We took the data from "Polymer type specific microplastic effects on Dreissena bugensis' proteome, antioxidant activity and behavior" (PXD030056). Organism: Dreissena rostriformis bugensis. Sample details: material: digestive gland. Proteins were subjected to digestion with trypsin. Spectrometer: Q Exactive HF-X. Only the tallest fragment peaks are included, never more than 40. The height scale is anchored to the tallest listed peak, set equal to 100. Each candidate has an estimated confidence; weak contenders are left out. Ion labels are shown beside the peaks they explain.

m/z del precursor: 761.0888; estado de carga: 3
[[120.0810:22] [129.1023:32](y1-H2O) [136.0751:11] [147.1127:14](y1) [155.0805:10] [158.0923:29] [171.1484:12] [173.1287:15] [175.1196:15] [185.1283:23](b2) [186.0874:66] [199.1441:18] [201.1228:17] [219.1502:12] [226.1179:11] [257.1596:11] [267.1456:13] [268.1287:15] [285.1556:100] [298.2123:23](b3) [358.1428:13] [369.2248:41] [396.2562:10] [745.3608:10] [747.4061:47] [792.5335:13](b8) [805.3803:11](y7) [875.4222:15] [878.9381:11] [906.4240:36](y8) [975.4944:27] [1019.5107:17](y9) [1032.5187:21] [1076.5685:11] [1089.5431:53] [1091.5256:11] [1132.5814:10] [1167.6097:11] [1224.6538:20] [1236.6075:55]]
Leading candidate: IALVKPGIPMEIITNDDSARK
Match confidence: very likely
Chemical formula: C100H173N27O31S; Precursor error: -2.9 ppm; Intensity explained: 18%; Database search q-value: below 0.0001; From protein: Hypoxia up-regulated protein 1 (DPMN_127647, A0A9D4GY04); Order taken from the database: I1-A2, V4-I8, P9-I12, N15-R20